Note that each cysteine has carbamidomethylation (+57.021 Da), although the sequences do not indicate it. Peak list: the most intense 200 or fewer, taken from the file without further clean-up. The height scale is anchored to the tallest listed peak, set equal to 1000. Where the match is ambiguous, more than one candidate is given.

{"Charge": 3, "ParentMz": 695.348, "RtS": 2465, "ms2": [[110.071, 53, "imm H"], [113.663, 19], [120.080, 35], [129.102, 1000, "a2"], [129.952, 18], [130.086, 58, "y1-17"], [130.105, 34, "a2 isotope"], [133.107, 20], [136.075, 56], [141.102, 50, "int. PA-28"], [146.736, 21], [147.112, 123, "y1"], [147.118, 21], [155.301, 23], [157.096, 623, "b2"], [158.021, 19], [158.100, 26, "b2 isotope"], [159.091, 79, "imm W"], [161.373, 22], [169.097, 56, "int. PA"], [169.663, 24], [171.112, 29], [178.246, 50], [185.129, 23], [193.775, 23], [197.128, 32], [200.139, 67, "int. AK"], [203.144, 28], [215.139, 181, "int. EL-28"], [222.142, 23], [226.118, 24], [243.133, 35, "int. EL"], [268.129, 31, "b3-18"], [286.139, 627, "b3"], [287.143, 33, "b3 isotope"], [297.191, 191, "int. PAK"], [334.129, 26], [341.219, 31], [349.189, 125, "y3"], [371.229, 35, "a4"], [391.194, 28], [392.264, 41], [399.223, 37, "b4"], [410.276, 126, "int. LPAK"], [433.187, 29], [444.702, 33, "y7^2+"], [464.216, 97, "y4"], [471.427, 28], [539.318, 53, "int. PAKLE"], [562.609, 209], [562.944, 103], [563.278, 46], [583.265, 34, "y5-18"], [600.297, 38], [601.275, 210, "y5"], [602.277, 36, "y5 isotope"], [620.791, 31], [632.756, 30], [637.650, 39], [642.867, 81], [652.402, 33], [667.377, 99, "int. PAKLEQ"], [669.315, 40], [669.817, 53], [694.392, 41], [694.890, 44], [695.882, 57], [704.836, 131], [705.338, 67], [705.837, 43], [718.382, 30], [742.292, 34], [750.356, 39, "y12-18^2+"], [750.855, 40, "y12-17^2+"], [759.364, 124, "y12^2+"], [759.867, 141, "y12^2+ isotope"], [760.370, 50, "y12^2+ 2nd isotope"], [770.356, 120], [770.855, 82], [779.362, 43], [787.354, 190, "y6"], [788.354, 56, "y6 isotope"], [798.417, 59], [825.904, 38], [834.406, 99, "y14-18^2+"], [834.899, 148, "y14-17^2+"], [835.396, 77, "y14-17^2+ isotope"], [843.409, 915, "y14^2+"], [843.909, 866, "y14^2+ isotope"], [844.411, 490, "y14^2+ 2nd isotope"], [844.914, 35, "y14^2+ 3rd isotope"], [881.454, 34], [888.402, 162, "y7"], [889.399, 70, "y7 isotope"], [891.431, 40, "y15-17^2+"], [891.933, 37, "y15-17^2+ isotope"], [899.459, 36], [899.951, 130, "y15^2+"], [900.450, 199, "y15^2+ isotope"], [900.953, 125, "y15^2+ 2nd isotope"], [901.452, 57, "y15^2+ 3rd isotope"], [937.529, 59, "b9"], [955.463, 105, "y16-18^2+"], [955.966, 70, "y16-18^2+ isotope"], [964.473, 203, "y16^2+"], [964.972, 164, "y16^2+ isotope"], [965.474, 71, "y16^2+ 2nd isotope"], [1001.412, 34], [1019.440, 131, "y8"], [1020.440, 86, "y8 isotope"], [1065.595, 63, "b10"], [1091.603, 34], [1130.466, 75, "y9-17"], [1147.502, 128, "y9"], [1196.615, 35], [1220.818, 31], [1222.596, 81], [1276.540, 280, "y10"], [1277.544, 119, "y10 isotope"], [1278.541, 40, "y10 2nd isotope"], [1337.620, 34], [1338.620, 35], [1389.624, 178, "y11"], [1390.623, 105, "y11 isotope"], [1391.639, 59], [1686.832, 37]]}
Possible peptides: {"GVELPAKLEQMTWHDAMK": "very high"}
Chemical formula: C92H146N24O27S2
Explained intensity: 79%
Bond coverage: 14 of 17
Protein's organism: Prevotella intermedia
Order taken from the database: G1-V2, P5-A6, A16-M17

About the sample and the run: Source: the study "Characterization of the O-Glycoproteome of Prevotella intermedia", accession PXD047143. The biological material was derived from Prevotella intermedia ATCC 25611 = DSM 20706. Sample details: strain: ATCC 25611. Digest: trypsin. Run on Orbitrap Fusion Lumos.